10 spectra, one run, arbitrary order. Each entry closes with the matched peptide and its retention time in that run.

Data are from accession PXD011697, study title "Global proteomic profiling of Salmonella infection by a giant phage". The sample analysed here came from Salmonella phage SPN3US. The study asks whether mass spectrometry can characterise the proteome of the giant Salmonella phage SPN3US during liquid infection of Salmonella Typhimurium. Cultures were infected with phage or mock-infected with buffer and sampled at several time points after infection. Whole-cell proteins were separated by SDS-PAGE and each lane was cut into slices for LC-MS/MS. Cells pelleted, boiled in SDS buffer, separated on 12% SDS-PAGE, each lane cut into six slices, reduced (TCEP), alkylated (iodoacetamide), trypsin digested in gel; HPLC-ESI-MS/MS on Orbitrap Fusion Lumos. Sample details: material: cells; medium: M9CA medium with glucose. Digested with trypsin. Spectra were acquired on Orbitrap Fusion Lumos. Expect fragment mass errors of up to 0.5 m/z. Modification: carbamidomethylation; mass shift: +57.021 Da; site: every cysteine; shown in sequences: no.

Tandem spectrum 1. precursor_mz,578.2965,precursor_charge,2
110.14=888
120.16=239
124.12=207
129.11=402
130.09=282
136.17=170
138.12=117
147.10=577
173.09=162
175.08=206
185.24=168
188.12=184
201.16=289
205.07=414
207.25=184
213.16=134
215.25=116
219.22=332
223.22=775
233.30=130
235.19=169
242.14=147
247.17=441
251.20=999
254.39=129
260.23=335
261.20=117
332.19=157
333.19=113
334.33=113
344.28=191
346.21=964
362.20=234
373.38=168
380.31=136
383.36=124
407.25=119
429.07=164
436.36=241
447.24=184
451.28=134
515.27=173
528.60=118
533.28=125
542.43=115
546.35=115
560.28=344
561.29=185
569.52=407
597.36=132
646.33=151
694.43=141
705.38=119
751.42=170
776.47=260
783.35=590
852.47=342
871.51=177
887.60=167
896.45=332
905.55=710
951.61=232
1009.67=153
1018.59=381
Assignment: HLEAGCDILK
Match confidence: 99%
Runners-up: -
What each peak is: 129.11 (y1-H2O), 147.10 (y1), 223.22 (a2), 242.14 (y2-H2O), 251.20 (b2), 260.23 (y2), 362.20 (b3-H2O), 373.38 (y3), 380.31 (b3), 451.28 (b4), 569.52 (precursor-H2O 2+), 705.38 (y6), 776.47 (y7), 783.35 (b7), 896.45 (b8), 905.55 (y8), 1018.59 (y9)
Recorded at 51.2 min

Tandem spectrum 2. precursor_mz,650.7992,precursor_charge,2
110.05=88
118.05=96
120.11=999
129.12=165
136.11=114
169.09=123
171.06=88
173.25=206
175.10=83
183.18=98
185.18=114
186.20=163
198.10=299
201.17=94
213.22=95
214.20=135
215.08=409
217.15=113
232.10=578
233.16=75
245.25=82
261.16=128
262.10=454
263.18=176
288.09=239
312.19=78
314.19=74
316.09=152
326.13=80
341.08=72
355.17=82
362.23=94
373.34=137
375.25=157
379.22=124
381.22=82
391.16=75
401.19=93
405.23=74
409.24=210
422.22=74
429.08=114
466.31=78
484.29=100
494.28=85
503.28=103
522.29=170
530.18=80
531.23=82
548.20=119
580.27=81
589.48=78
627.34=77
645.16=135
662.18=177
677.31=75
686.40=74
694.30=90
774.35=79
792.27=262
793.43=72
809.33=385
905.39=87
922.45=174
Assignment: DGDIM(+15.99)NFLFNV
Match confidence: 99%
Runners-up: -
What each peak is: 118.05 (y1), 120.11 (imm F), 214.20 (y2-H2O), 215.08 (y2-NH3), 232.10 (y2), 288.09 (b3), 379.22 (y3), 401.19 (b4), 530.18 (b5-H2O), 548.20 (b5), 645.16 (b6-NH3), 662.18 (b6), 792.27 (b7-NH3), 793.43 (b7-NH3 iso1), 809.33 (b7), 905.39 (b8-NH3), 922.45 (b8)
Recorded at 100.5 min

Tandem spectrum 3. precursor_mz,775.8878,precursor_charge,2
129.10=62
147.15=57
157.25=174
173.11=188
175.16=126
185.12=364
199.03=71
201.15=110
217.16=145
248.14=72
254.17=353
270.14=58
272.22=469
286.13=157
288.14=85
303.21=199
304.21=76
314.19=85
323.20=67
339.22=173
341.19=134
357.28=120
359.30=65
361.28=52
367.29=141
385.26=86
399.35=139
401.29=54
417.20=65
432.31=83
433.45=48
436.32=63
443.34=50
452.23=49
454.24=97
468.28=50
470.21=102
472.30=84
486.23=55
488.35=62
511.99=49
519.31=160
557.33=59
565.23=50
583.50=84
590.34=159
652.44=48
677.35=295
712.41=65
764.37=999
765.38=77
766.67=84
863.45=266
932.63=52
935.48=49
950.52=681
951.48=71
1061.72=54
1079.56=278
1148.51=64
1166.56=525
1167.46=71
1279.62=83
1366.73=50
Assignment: IASLSESVSSASEQR
Match confidence: 99%
Runners-up: -
What each peak is: 157.25 (a2), 175.16 (y1), 185.12 (b2), 254.17 (b3-H2O), 272.22 (b3), 286.13 (y2-NH3), 303.21 (y2), 357.28 (a4), 367.29 (b4-H2O), 385.26 (b4), 432.31 (y3), 454.24 (b5-H2O), 472.30 (b5), 519.31 (y4), 590.34 (y5), 677.35 (y6), 764.37 (y7), 765.38 (y7 iso1), 766.67 (precursor-H2O 2+), 863.45 (y8), 950.52 (y9), 951.48 (y9 iso1), 1079.56 (y10), 1148.51 (y11-H2O), 1166.56 (y11), 1167.46 (y11 iso1), 1279.62 (y12), 1366.73 (y13)
Recorded at 53.8 min

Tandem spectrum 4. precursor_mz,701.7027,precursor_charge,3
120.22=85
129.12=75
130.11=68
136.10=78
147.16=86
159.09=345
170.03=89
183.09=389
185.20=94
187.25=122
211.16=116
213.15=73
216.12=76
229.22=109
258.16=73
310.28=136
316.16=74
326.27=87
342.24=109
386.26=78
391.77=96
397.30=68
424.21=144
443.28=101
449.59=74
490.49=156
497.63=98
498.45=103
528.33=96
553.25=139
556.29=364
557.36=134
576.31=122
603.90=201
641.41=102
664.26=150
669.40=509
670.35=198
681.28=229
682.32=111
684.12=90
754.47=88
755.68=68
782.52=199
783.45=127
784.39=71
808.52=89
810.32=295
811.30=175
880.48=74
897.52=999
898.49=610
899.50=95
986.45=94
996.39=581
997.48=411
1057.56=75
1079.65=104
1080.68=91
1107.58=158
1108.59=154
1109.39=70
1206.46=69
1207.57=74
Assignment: RTQGLLLDPIWEQENYK
Match confidence: 99%
Runners-up: -
What each peak is: 136.10 (imm Y), 147.16 (y1), 159.09 (imm W), 258.16 (b2), 310.28 (y2), 386.26 (b3), 391.77 (b7 2+), 424.21 (y3), 443.28 (b4), 449.59 (b8 2+), 497.63 (b9 2+), 528.33 (a5), 553.25 (y4), 556.29 (b5), 557.36 (b5 iso1), 603.90 (y9 2+), 641.41 (a6), 664.26 (y5-NH3), 669.40 (b6), 670.35 (b6 iso1), 681.28 (y5), 682.32 (y5 iso1), 754.47 (a7), 782.52 (b7), 783.45 (b7 iso1), 810.32 (y6), 811.30 (y6 iso1), 880.48 (b8-NH3), 897.52 (b8 or b15 2+), 996.39 (y7), 997.48 (y7 iso1), 1107.58 (b10), 1206.46 (y9)
Recorded at 84.0 min

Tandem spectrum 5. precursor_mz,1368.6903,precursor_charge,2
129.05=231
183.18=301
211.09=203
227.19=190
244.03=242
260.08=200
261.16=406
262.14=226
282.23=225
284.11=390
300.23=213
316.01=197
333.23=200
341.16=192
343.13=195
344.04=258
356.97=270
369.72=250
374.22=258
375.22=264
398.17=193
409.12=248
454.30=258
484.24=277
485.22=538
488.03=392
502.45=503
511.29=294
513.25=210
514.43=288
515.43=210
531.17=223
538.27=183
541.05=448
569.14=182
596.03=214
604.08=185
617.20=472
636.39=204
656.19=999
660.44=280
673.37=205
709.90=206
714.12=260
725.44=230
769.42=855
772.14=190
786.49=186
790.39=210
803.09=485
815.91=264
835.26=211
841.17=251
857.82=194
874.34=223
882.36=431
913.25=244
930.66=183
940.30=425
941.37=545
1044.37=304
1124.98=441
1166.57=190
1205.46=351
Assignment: SGDIDPAIIFHLHDTLGMSVDQINK
Match confidence: 98%
Runners-up: -
What each peak is: 129.05 (y1-H2O), 244.03 (y2-NH3), 260.08 (b3), 261.16 (y2), 374.22 (y3), 484.24 (y4-H2O), 488.03 (b5), 502.45 (y4), 617.20 (y5), 656.19 (b7), 769.42 (b8), 803.09 (y7), 882.36 (b9), 1124.98 (y20 2+), 1166.57 (b11), 1205.46 (y11)
Recorded at 120.2 min

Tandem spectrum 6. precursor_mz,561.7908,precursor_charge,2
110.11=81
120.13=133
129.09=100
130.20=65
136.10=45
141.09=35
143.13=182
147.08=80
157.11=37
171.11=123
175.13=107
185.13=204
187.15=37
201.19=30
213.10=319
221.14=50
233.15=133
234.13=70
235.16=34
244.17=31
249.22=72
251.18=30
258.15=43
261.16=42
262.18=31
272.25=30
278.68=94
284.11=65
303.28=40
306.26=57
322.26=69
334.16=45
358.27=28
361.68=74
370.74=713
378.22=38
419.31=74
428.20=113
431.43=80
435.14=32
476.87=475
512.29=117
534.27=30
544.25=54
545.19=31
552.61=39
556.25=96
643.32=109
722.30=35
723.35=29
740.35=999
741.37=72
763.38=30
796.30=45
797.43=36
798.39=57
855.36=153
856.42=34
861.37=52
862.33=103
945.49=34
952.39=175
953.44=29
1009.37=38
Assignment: VAPDPSHLMR
Match confidence: 99%
Runners-up: -
What each peak is: 110.11 (imm H), 143.13 (a2), 157.11 (y1-H2O), 171.11 (b2), 175.13 (y1), 306.26 (y2), 322.26 (y5 2+), 370.74 (y6 2+), 419.31 (y3), 428.20 (y7 2+), 476.87 (y8 2+), 512.29 (y9 2+), 556.25 (y4), 643.32 (y5), 722.30 (y6-H2O), 740.35 (y6), 741.37 (y6 iso1), 855.36 (y7), 856.42 (y7 iso1), 952.39 (y8), 953.44 (y8 iso1)
Recorded at 38.2 min

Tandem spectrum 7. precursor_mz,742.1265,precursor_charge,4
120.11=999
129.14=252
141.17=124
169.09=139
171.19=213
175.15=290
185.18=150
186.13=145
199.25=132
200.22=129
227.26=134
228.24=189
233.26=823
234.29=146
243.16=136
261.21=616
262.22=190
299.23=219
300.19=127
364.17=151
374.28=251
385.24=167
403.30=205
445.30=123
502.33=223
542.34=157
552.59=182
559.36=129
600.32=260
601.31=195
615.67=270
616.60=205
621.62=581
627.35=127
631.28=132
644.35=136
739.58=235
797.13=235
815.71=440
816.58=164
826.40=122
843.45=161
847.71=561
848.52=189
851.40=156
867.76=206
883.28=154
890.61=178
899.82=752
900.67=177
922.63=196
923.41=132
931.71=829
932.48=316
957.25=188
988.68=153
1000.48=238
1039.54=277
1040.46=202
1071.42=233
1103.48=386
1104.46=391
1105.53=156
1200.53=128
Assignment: FLLANLNGFNPATDM(+15.99)VKPEEM(+15.99)VVLDR
Match confidence: 99%
Runners-up: -
What each peak is: 120.11 (imm F), 175.15 (y1), 233.26 (a2), 243.16 (b2-H2O), 261.21 (b2), 374.28 (b3), 385.24 (y3-H2O), 403.30 (y3), 445.30 (b4), 502.33 (y4), 542.34 (b5-NH3), 559.36 (b5), 621.62 (y16 3+), 739.58 (y12 2+), 797.13 (y13 2+), 843.45 (b8), 847.71 (y14 2+), 883.28 (y15 2+), 931.71 (y16 2+), 988.68 (y17 2+), 1103.48 (y9), 1104.46 (b10), 1105.53 (b10 iso1)
Recorded at 89.5 min

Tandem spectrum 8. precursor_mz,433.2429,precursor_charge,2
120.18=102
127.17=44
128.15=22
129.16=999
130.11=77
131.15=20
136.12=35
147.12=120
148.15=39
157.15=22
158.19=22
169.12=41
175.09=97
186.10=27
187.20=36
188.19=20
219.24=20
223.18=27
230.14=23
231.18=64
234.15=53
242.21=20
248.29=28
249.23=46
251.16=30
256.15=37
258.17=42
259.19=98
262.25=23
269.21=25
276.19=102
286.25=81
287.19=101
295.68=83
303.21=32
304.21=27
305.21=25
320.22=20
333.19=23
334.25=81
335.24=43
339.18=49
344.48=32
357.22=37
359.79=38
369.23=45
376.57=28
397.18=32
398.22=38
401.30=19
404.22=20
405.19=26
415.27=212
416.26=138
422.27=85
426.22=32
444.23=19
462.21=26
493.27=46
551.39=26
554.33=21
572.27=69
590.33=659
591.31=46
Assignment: FKPASTSK
Match confidence: 99%
Runners-up: -
What each peak is: 129.16 (y1-H2O), 147.12 (y1), 234.15 (y2), 248.29 (a2), 258.17 (b2-H2O), 259.19 (b2-NH3), 276.19 (b2), 295.68 (y6 2+), 335.24 (y3), 404.22 (y4-H2O), 405.19 (y4-NH3), 422.27 (y4), 426.22 (b4-H2O), 444.23 (b4), 493.27 (y5), 572.27 (y6-H2O), 590.33 (y6), 591.31 (y6 iso1)
Recorded at 29.9 min

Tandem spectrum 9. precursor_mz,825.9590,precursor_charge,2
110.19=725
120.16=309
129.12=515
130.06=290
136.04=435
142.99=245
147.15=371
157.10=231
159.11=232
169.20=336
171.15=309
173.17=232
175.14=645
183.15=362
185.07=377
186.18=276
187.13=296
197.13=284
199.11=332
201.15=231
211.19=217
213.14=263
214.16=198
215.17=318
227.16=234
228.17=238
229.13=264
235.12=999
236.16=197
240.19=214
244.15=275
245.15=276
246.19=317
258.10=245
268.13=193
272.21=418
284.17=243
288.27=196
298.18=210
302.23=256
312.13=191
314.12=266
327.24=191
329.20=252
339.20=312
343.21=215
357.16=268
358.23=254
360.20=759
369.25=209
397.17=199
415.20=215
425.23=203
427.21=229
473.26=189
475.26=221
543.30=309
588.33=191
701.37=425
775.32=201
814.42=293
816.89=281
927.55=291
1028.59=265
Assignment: GLDSSYTLILIDGKR
Match confidence: 99%
Runners-up: -
What each peak is: 136.04 (imm Y), 142.99 (a2), 157.10 (y1-H2O), 171.15 (b2), 175.14 (y1), 258.10 (a3), 268.13 (b3-H2O), 343.21 (y3-NH3), 360.20 (y3), 475.26 (y4), 588.33 (y5), 701.37 (y6), 814.42 (y7), 816.89 (precursor-H2O 2+), 927.55 (y8), 1028.59 (y9)
Recorded at 79.3 min

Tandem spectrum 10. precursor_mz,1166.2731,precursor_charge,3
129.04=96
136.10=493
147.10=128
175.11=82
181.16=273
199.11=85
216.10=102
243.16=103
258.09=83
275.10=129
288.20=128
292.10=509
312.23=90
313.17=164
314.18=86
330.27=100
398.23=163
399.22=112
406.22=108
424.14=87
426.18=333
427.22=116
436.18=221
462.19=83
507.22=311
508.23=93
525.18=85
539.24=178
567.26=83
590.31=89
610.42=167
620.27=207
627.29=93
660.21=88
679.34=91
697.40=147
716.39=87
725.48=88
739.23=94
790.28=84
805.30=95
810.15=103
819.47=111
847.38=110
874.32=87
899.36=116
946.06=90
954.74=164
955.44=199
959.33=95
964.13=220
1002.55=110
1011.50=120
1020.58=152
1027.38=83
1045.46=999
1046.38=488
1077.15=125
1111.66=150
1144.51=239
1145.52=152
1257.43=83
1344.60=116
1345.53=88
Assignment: YQNTTAEVQSHAHGLMGTILSLVPTNIIASMAK
Match confidence: 99%
Runners-up: -
What each peak is: 129.04 (y1-H2O), 136.10 (imm Y), 147.10 (y1), 175.11 (y3 2+), 275.10 (b2-NH3), 292.10 (b2), 406.22 (b3), 436.18 (y4), 507.22 (y5 or b4), 590.31 (b5-H2O or b16 3+), 620.27 (y6), 679.34 (b6), 716.39 (y7-NH3), 790.28 (b7-H2O), 819.47 (b15 2+), 847.38 (y8), 964.13 (b18 2+ or y28 3+), 1011.50 (b19-H2O 2+), 1020.58 (b19 2+), 1045.46 (y10), 1046.38 (y10 iso1), 1077.15 (b20 2+), 1144.51 (y11), 1145.52 (y11 iso1), 1344.60 (y13), 1345.53 (y13 iso1)
Recorded at 122.3 min